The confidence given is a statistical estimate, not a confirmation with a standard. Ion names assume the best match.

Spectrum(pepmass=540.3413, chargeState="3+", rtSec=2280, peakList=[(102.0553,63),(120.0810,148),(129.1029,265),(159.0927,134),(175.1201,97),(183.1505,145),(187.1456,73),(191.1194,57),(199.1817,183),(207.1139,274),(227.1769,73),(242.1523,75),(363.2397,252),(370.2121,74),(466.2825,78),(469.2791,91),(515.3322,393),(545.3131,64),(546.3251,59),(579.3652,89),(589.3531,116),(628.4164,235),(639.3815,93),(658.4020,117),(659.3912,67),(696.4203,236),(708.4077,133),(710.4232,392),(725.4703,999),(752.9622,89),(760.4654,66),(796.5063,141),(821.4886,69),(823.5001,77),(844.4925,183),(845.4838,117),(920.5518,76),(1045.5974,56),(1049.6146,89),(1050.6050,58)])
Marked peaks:
ion	m/z
y1	175.1201
b2	242.1523
y7(2+)	363.2397
b3	370.2121
b4	469.2791
y5	515.3322
y6	628.4164
b6	639.3815
b7	710.4232
y7	725.4703
y8	796.5063
b8	823.5001
Peptide candidates:
- IQQVLGALAPLGLAVR (99%)
Modifications: none
Chemical formula: C74H131N21O19
Monoisotopic mass: 1617.9930 Da
Error: +5.6 ppm
Share of listed intensity explained: 48%
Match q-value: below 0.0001
Protein's organism: Acididesulfobacillus acetoxydans
Measured neutral mass: 1618.002 Da
Likely co-fragmented peptide: ILTLKEVIELYKR/3 at m/z 540.01, with b2 227.1769, y3 466.2825, y4 579.3652, y5 708.4077, y6 821.4886

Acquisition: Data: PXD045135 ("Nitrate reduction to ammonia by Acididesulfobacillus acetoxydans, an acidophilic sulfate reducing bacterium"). Species: Acididesulfobacillus acetoxydans. Recorded for this sample: strain: DSM 29876; material: cells; medium: anoxic basal medium with glycerol and yeast extract; time: mid-exponential phase; treatment: nitrate as electron acceptor (20 mM nitrate). Proteins were subjected to digestion with trypsin. The instrument was Orbitrap Exploris 480, and the fragmentation method was HCD.